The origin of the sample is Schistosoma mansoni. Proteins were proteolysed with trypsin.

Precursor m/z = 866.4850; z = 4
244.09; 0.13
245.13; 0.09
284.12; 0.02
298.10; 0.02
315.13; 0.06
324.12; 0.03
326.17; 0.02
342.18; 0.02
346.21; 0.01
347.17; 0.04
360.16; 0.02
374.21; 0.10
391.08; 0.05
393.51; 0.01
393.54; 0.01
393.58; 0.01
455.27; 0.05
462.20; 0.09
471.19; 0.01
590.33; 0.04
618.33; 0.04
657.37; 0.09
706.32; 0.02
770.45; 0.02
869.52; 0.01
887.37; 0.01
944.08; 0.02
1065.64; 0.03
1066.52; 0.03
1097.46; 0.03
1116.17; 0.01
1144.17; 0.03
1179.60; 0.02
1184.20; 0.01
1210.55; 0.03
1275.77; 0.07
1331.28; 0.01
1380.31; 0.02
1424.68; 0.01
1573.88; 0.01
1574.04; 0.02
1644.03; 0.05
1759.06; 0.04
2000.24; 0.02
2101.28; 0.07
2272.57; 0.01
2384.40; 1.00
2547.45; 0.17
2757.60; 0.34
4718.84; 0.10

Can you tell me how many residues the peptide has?
It contains 31 residues.

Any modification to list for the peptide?
No.

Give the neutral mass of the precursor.
The value is 3461.911 Da, the product of (m/z − 1.00728) and 4.

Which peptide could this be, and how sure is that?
{"FAQDPFPLYPGETLKDIVRPLPVVLPNSALR": "99%"}

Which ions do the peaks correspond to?
657.37: y6, 770.45: y7, 869.52: y8, 1065.64: y10, 1275.77: y12, 1644.03: y15, 1759.06: y16, 944.08: y17^2, 2000.24: y18, 2101.28: y19, 1144.17: y21^2, 2384.40: y22, 2547.45: y23, 2757.60: y25, 347.17: b3, 462.20: b4, 706.32: b6, 1184.20: y22-NH3^2, 245.13: int(PF), 284.12: int(PGE), 315.13: int(AQD), 342.18: int(PFP), 360.16: int(DPF), 374.21: int(PLY), 455.27: int(PFPL), 618.33: int(PFPLY)

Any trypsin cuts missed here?
Uncut after K15; total 1.